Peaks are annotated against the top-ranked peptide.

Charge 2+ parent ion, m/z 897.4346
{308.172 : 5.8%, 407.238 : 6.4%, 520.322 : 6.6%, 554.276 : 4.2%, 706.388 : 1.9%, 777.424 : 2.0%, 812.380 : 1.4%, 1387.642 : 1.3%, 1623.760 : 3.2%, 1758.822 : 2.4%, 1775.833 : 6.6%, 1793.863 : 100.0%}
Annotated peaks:
554.276 → y5
1387.642 → y13
1623.760 → y15
812.380 → y15++
308.172 → b3
407.238 → b4
520.322 → b5
706.388 → b7
777.424 → b8
1793.863 → prec
Putative IDs: {"GLHVLGEANFSDHGANR": "probable"}
Modified residues: none | Formula: C76H116N26O25 | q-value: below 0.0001 | Protein's organism: Akkermansia muciniphila

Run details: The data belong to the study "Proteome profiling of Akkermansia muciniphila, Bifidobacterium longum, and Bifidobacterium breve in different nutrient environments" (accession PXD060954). The sample was prepared from Akkermansia muciniphila ATCC BAA-835. Sample conditions: strain: ATCC BAA-835; treatment: monoculture; medium: BHI base medium; material: cell pellet; time: 24 h. The protease used was trypsin. Acquired on timsTOF Pro.